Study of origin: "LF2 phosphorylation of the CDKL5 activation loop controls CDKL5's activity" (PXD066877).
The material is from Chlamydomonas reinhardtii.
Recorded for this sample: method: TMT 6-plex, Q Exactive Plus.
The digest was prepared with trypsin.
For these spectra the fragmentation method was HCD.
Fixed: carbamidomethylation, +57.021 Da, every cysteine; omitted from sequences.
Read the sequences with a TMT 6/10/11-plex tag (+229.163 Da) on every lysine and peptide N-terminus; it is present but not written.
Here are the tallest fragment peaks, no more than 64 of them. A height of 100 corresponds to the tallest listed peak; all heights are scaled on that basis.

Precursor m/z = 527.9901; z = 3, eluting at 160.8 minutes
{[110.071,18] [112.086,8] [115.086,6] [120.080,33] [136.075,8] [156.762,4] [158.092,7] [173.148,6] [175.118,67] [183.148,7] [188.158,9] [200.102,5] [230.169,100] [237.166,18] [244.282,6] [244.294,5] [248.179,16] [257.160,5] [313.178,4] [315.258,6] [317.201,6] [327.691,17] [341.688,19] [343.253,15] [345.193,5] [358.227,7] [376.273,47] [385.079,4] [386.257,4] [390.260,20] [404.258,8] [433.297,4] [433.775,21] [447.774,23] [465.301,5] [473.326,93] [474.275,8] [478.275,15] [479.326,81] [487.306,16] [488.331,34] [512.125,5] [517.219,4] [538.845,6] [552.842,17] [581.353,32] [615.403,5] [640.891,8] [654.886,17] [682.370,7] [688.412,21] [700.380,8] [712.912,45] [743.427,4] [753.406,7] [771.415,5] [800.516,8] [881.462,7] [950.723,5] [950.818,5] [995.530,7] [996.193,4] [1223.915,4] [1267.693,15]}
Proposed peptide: KGYSPIGFVR - 0.99
Modifications: only the fixed ones; Molecular formula: C69[13C]8H122N16[15N]2O17; Error: +2.5 ppm; Matched intensity: 36%; Cleavages seen: 7 of 9; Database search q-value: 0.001; Measured neutral mass: 1580.948 Da; Order not shown by the fragments: G2-Y3, P5-I6
Annotation:
- y1+, 175.12
- y4+, 478.28
- y6+, 688.41
- y9+, 995.53
- b3++, 404.26
- b4++, 447.77
- b6++, 552.84
- b7++, 581.35
- b8++, 654.89
- y1-NH3+, 158.09
- y2-NH3+, 257.16
- imm(R-NH3), 112.09
- imm(F), 120.08
- imm(Y), 136.08
- intact tag, 230.17